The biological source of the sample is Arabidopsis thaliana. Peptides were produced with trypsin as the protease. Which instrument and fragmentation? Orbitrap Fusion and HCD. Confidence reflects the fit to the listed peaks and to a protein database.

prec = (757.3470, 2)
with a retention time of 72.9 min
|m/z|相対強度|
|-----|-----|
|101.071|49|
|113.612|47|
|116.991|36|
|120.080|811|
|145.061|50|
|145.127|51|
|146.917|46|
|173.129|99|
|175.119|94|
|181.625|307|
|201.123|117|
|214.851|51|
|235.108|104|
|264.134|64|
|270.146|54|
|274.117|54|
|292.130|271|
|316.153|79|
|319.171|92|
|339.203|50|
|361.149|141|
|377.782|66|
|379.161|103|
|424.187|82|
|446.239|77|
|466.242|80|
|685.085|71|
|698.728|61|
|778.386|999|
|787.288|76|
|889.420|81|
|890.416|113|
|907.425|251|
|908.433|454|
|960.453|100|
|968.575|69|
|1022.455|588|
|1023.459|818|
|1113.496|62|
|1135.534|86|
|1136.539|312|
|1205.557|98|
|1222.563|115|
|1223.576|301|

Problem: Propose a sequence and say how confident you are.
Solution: SGFSLDEPNTFGSR [confident, 99%]

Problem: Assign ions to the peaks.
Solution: 175.119 = y1+, 319.171 = y3+, 466.242 = y4+, 778.386 = y7+, 907.425 = y8+, 1022.455 = y9+, 1135.534 = y10+, 1222.563 = y11+, 145.061 = b2+, 292.130 = b3+, 379.161 = b4+, 889.420 = y8-H2O+, 1205.557 = y11-NH3+, 274.117 = b3-H2O+, 361.149 = b4-H2O+, 264.134 = a3+, 173.129 = int. SL-CO, 201.123 = int. SL, 235.108 = int. FS, 316.153 = int. SLD, 120.080 = immonium F

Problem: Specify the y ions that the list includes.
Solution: y1, y3, y4, y7, y8, y9, y10 and y11.

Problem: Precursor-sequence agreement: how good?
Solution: Against the calculated m/z of 757.3495, the error is -3.3 ppm.

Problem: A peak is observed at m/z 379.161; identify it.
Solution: The ion b4+ accounts for m/z 379.161: the first 4 residues (SGFS), charge 1+.